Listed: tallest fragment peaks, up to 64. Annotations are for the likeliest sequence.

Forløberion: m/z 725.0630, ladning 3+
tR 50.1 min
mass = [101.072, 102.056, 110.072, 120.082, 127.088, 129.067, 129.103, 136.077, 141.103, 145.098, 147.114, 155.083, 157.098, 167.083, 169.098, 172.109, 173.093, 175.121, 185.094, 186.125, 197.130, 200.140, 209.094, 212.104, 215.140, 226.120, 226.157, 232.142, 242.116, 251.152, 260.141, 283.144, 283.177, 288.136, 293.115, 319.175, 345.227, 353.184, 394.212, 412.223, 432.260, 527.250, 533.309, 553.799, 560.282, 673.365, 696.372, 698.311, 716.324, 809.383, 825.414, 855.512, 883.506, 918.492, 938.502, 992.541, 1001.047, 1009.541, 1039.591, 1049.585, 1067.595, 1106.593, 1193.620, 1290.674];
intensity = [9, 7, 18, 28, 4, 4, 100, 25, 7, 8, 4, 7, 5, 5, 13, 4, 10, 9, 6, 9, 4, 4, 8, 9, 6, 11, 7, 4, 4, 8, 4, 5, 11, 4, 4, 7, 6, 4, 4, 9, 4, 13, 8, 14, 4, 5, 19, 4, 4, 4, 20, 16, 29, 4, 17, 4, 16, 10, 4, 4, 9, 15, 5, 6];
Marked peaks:
- 175.121: y1+ +R
- 319.175: y3+ +GS
- 432.260: y4+ +L
- 533.309: y5+ +T
- 696.372: y6+ +Y
- 825.414: y7+ +E
- 938.502: y8+ +L
- 1009.541: y9+ +A
- 1106.593: y10+ +P
- 553.799: y10++
- 1193.620: y11+ +S
- 1290.674: y12+ +P
- 1001.047: y19++
- 173.093: b2+ +AT
- 560.282: b6+
- 673.365: b7+ +L
- 883.506: b9+ +PL
- 1067.595: b11+ +PS
- 992.541: y19-NH3++
- 155.083: b2-H2O+
- 242.116: b3-H2O+
- 1049.585: b11-H2O+
- 145.098: a2+
- 855.512: a9+
- 1039.591: a11+
- 141.103: int. PA-CO
- 157.098: int. PS-CO
- 167.083: int. PS-H2O
- 169.098: int. PA
- 185.094: int. PS
- 197.130: int. TL-H2O
- 215.140: int. TL
- 293.115: int. EY
- 353.184: int. PSPA
- 102.056: Imm-E
- 136.077: Imm-Y
Assignment: ATSSGRLPLPSPALEYTLGSR, high, 99%
Mods: none
Calculated mass: 2172.1539 Da
Precursor error: +6.1 ppm
Explained intensity: 53%
Bond coverage: 14 of 20
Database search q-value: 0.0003
Protein: Interferon regulatory factor 2-binding protein 1 (IRF2BP1, Q8IU81)
Position in protein: 115-135
Species: Homo sapiens
Order not fixed by the main ion series: A1-T2, S3-R6, P8-L9, G19-S20

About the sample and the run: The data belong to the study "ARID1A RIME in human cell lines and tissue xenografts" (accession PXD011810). Species: Homo sapiens. Experimental condition: treatment: BRG1 immunoprecipitation; extract: chromatin-bound proteins (RIME); method: Q Exactive HF, data-dependent MS2, label-free. Protease for the digest: trypsin. These are HCD spectra.